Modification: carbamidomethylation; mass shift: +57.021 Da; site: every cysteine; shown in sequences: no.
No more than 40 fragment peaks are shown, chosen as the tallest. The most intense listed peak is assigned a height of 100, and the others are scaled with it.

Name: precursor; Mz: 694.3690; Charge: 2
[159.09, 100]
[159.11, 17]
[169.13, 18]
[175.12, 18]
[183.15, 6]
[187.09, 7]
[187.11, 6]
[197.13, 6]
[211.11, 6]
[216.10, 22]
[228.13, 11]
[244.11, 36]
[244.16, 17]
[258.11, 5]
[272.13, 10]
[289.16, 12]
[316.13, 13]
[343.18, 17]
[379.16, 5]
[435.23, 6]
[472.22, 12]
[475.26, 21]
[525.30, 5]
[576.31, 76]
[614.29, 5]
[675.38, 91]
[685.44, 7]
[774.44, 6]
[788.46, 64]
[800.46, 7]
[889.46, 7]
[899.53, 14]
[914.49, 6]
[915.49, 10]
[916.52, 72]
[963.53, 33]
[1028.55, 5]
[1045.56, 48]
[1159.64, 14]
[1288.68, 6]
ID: VGWEQLVTSVNR (prob. 99%)
Formula: C61H98N18O19; Error: -1.5 ppm; Matched intensity: 74%; Bond coverage: 8 of 11; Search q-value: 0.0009; Measured neutral mass: 1386.723 Da
Assigned peaks:
imm(W): 159.09
int(SV-28): 159.11
y1: 175.12
int(SV): 187.11
int(GW): 244.11
int(EQ): 258.11
y2-17: 272.13
y2: 289.16
int(WE): 316.13
b3: 343.18
b4: 472.22
y4: 475.26
y5: 576.31
y6: 675.38
y7: 788.46
y8: 916.52
y9-17: 1028.55
y9: 1045.56

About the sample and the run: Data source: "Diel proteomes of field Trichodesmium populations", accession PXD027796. Field populations of the nitrogen-fixing cyanobacterium Trichodesmium were sampled over a diel cycle in the subtropical Atlantic to follow day-night oscillations of the proteome. Colonies were collected in biological triplicate at several time points, and the study asks how photosynthesis and nitrogen fixation can occur together during the day. Recorded for this sample: organism: Trichodesmium; material: colonies of mixed morphology; setting: open ocean surface, subtropical Atlantic; extract: SDS protein extract, tryptic digest. Digestion: trypsin. Mass spectrometer: Q Exactive HF.